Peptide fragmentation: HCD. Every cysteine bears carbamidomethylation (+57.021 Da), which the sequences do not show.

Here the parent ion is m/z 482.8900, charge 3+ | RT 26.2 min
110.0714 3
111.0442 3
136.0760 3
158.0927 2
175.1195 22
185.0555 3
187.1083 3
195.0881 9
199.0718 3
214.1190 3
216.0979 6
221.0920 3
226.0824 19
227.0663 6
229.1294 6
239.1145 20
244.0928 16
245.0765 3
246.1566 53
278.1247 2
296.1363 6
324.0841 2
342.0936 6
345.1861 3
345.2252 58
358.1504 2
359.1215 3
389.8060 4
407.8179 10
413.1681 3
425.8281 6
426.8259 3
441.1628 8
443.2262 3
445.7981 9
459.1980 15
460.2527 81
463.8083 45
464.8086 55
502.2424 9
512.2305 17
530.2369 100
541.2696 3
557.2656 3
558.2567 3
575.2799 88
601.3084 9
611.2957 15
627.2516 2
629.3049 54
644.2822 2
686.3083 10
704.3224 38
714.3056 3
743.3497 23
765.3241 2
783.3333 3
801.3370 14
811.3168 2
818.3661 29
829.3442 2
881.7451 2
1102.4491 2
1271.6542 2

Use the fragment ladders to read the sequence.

Precursor m/z 482.8900 at 3+ works out to 1445.648 Da neutral mass.

y-ion series, C-terminus onward, starting at 19.018 (water plus a proton):
y1 175.1195: +156.1017 = R
y2 246.1566: +71.0371 = A
y3 345.2252: +99.0686 = V
y4 460.2527: +115.0275 = D
y5 575.2799: +115.0272 = D
y6 704.3224: +129.0425 = E
y7 818.3661: +114.0437 = N
From the last y ion to the intact peptide (MH+): 628.29 = a stretch that the mass alone does not identify

Here is the b series, read from the N-terminus and starting from a proton (1.007):
b2 239.1145: +238.1072 = a gap consistent with H + T
b3 296.1363: +57.0218 = G
b4 459.1980: +163.0617 = Y
b5 530.2369: +71.0389 = A
b6 629.3049: +99.0680 = V
b7 743.3497: +114.0448 = N
b 1102.4491: +359.0994 = a stretch that the mass alone does not identify
Step from the last b ion to MH+ less water: 326.20 = a stretch that the mass alone does not identify

These steps get as far as {238.1072}GYAVNEDDVAR, leaving the gaps open.

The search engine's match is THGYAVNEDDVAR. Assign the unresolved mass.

Gap 238.1072 -> TH (238.107)
Calculated mass 1445.654 Da; observed 1445.648 Da.

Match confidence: fairly high
Marked peaks: 530.24: b5, 575.28: y5, 460.25: y4, 345.23: y3, 629.30: b6, 246.16: y2, 704.32: y6, 818.37: y7, 743.35: b7, 175.12: y1, 239.11: b2, 226.08: NE-H2O internal, 512.23: b5-H2O, 244.09: NE internal, 611.30: b6-H2O, 459.20: b4, 801.34: y7-NH3, 686.31: y6-H2O, 601.31: a6, 502.24: a5, 195.09: HG internal, 216.10: NE-CO internal, 296.14: b3, 229.13: y2-NH3, 227.07: ED-H2O internal, 557.27: y5-H2O, 359.12: NED internal, 110.07: immonium H, 136.08: immonium Y, 558.26: y5-NH3, 221.09: GY internal, 443.23: y4-NH3, 214.12: VN internal, 245.08: ED internal, 158.09: y1-NH3, 278.12: b3-H2O, 358.15: HGY internal, 1102.45: b10